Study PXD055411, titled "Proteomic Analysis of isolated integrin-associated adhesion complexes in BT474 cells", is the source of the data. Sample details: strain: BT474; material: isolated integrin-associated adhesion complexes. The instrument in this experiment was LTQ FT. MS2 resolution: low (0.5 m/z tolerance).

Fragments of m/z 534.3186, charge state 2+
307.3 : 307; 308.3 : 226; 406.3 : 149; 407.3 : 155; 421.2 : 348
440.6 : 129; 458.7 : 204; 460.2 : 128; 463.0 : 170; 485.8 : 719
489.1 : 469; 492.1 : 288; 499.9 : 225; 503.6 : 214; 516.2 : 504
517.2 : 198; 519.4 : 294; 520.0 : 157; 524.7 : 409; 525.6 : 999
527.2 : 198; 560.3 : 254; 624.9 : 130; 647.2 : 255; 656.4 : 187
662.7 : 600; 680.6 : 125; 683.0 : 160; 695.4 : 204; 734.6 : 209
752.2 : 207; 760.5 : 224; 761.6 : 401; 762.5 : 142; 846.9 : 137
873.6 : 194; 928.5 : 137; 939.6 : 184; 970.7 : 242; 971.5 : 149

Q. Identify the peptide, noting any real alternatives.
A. PPLLQIVC[+57.0215]K, probability 0.99

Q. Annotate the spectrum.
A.
- 525.6: p-H2O^2
- 485.8: y8^2
- 662.7: b6
- 761.6: b7
- 421.2: b4
- 307.3: y2
- 519.4: y4
- 647.2: y5
- 970.7: y8
- 760.5: y6
- 873.6: y7
- 406.3: y3
- 971.5: y8+i
- 762.5: b7+i

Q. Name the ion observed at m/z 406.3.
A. What appears at m/z 406.3 is y3, namely the last 3 residues (VCK), charge 1+.

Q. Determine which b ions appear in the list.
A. b4, b6 and b7.

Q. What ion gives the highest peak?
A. The peak at m/z 525.6 is the ion p-H2O^2, which here means the whole peptide after loss of water.

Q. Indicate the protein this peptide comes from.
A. Importin-4 (IPO4, Q8TEX9), residues 393 to 401.